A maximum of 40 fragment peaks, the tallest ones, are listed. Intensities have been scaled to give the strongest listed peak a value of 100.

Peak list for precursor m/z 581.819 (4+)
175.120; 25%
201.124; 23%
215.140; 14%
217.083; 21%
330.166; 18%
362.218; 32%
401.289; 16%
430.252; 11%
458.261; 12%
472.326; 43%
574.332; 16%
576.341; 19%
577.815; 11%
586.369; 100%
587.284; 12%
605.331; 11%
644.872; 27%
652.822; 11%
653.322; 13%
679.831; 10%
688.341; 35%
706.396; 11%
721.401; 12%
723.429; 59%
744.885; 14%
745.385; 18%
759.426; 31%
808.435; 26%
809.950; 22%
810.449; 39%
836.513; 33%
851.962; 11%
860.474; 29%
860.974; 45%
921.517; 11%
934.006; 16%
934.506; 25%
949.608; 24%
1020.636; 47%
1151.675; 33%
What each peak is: 175.120 (y1 +R); 401.289 (y3 +II); 472.326 (y4 +A); 586.369 (y5 +N); 723.429 (y6 +H); 362.218 (y6^2); 836.513 (y7 +L); 1020.636 (y9 +AL); 1151.675 (y10 +M); 576.341 (y10^2); 644.872 (y11^2 +H); 430.252 (y11^3); 759.426 (y14^2 +GAT); 809.950 (y15^2 +T); 860.474 (y16^2 +T); 934.006 (y17^2 +F); 458.261 (b4); 605.331 (b5 +F); 652.822 (b12^2); 688.341 (b13^2 +A); 744.885 (b14^2 +L); 706.396 (y6-NH3); 851.962 (y16-NH3^2); 679.831 (b13-NH3^2); 217.083 (TD internal); 330.166 (TDL internal); 653.322 (b12^2 13C); 745.385 (b14^2 13C); 810.449 (y15^2 13C); 860.974 (y16^2 13C); 934.506 (y17^2 13C)
Proposed peptides:
1. KTDLFTTGATHMALLHNAIIR | 99%
Mods: none | Elemental formula: C103H170N30O29S | Theoretical neutral mass: 2323.2471 Da | Bond coverage: 14 of 20 | Protein's organism: Gibberella zeae

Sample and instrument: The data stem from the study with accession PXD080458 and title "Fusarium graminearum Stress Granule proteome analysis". The biological source of the sample is Fusarium graminearum. Sample details: extract: stress granule-enriched fraction. The protein sample was treated with trypsin for digestion. Instrument: Q Exactive.